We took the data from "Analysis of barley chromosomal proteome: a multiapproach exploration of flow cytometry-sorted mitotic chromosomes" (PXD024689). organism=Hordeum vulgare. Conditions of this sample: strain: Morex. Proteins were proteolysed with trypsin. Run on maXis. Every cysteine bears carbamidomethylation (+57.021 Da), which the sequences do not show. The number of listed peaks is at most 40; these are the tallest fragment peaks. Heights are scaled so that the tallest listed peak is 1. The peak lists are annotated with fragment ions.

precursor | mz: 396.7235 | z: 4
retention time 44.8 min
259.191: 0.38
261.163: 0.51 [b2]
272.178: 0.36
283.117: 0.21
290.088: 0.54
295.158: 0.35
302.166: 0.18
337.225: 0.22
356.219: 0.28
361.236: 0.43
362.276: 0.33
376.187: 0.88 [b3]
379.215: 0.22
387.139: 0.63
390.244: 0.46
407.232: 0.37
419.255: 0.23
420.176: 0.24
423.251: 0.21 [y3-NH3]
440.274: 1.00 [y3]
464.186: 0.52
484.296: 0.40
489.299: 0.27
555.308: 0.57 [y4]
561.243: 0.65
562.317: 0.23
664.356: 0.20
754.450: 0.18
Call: FIDIVNEVVDKHR
Reliability: 0.90
Molecular formula: C71H114N20O21
Calculated mass: 1582.8467 Da
Precursor error: +11.4 ppm
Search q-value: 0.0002
Species: Hordeum vulgare
Measured neutral mass: 1582.865 Da
Residues whose order the peaks leave open: F1-I2, I4-V9, K11-R13